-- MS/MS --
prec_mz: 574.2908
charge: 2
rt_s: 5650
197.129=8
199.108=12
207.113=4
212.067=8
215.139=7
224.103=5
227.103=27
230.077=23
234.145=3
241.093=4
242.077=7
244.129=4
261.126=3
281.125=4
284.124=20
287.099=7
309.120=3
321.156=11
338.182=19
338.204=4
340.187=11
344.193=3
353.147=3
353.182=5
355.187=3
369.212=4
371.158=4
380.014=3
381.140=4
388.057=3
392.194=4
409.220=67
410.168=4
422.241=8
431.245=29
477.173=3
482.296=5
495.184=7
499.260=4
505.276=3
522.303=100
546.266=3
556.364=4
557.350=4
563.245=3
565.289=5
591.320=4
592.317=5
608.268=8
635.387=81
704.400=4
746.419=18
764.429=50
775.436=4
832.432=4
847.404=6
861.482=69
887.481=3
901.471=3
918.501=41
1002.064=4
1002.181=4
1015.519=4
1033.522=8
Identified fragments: {"int. PE-CO": 199.108, "b3-H2O": 212.067, "int. PE": 227.103, "b3": 230.077, "int. GPE": 284.124, "b4": 287.099, "y2-NH3": 321.156, "y2": 338.182, "int. PEL": 340.187, "y3-NH3": 392.194, "y3": 409.220, "y7-H2O 2+": 422.241, "y7 2+": 431.245, "b6-H2O": 495.184, "y4-NH3": 505.276, "y4": 522.303, "p-H2O 2+": 565.289, "b7-H2O": 608.268, "y5": 635.387, "y6-H2O": 746.419, "y6": 764.429, "y7": 861.482, "y8-NH3": 901.471, "y8": 918.501, "y9-H2O": 1015.519, "y9": 1033.522}
What it could be: {"GGDGPELLAYR": 0.99}
Modified residues: none; Calculated mass: 1146.5669 Da; Mass error: +0.1 ppm; Intensity explained: 80%; Backbone bonds with an ion: 8 of 10; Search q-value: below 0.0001; Source protein: Uncharacterized protein (CT0912, Q8KDY2); Observed mass: 1146.567 Da; Order taken from the database: Y10-R11

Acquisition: The biological source of the sample is Chlorobaculum tepidum TLS. Sample conditions: material: whole cell lysate; time: 40 hours post incubation. Proteolytic enzyme: trypsin. The experiment used HCD for fragmentation.